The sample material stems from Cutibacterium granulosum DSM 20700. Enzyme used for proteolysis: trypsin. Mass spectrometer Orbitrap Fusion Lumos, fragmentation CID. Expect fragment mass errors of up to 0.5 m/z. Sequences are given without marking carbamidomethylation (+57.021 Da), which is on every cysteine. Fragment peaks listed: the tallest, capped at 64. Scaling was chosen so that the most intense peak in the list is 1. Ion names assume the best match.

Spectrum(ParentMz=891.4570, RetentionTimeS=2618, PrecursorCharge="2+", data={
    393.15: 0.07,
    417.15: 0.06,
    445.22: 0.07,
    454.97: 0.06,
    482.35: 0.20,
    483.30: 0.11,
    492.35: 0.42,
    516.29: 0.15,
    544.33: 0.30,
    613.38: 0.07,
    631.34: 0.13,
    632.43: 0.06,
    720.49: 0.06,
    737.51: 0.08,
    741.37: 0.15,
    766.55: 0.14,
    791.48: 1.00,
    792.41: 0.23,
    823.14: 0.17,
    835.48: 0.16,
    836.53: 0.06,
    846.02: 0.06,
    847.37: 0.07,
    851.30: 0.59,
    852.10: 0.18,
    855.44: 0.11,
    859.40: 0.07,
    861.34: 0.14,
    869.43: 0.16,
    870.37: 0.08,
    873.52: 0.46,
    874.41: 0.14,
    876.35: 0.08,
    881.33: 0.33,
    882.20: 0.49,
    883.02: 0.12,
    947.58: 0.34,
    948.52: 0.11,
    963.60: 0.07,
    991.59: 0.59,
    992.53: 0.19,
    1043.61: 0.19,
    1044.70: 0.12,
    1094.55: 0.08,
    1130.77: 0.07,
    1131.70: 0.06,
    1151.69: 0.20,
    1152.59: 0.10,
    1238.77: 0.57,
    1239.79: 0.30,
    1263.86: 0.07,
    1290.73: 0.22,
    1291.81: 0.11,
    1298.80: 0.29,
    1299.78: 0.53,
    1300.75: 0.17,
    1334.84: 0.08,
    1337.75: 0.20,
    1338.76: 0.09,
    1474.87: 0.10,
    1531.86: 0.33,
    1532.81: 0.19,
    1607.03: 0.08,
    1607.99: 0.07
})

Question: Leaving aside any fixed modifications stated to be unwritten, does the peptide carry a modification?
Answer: None to report.

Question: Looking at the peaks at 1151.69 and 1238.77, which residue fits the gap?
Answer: Peak-to-peak difference 87.08; matches serine (S), residue mass 87.03.

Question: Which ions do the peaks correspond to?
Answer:
  492.35 y4
  791.48 y7
  947.58 y9
  1094.55 y10
  1151.69 y11
  1238.77 y12
  1337.75 y13
  1474.87 y14
  1531.86 y15
  766.55 y15^2
  823.14 y16^2
  445.22 b4
  544.33 b5
  631.34 b6
  835.48 b8
  991.59 b10
  1290.73 b13
  873.52 y8-NH3
  613.38 b6-H2O
  516.29 a5
  963.60 a10
  882.20 parent-H2O^2
  632.43 b6 isotope
  792.41 y7 isotope
  836.53 b8 isotope
  874.41 y8-NH3 isotope
  948.52 y9 isotope
  992.53 b10 isotope
  1152.59 y11 isotope
  1239.79 y12 isotope
  1291.81 b13 isotope
  1338.76 y13 isotope
  1532.81 y15 isotope

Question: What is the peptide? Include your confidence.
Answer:
1) HIGHVSGFGVPSDVFAR	99%

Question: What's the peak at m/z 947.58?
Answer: The signal at m/z 947.58 is annotated y9: the last 9 residues (GVPSDVFAR), charge 1+.